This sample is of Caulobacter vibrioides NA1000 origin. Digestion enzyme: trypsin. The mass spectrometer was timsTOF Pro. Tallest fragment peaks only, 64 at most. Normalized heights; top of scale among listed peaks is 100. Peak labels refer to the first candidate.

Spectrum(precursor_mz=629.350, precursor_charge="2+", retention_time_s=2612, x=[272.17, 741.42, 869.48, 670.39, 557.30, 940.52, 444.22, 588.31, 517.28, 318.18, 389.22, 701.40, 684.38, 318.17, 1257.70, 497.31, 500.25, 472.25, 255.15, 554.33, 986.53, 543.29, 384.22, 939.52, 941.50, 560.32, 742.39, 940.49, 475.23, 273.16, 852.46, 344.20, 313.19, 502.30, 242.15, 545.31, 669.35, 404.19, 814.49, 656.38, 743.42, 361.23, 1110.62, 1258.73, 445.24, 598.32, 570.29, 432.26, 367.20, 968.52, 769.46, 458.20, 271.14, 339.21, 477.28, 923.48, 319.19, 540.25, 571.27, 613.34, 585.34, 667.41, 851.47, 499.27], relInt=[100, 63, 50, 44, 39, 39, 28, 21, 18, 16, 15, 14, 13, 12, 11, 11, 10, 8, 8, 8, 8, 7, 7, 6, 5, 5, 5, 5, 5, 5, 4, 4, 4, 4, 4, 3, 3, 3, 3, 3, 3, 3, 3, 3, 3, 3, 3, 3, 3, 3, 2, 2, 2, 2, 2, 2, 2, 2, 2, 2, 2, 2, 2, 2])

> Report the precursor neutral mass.
Subtract 1.00728 from the m/z and multiply the result by 2: 1256.685 Da.

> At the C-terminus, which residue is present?
Arginine [R].

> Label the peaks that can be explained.
272.17 (y2 +PR) | 444.22 (y4 +GD) | 557.30 (y5 +I) | 670.39 (y6 +L) | 741.42 (y7 +A) | 869.48 (y8 +Q) | 940.52 (y9 +A) | 1110.62 (y11 +GI) | 318.18 (b3 +FGI) | 389.22 (b4 +A) | 517.28 (b5 +Q) | 588.31 (b6 +A) | 701.40 (b7 +L) | 814.49 (b8 +I) | 986.53 (b10 +GD) | 255.15 (y2-NH3) | 851.47 (y8-H2O) | 852.46 (y8-NH3) | 499.27 (b5-H2O) | 500.25 (b5-NH3) | 684.38 (b7-NH3) | 968.52 (b10-H2O) | 361.23 (a4) | 560.32 (a6) | 1257.70 (prec) | 242.15 (internal-GIA) | 271.14 (internal-AQA) | 313.19 (internal-IAQ) | 384.22 (internal-IAQA)

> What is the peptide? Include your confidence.
FGIAQALIGDPR
ID confidence: 99%

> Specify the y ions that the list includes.
y2, y4, y5, y6, y7, y8, y9 and y11.

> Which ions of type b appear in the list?
b3, b4, b5, b6, b7, b8 and b10.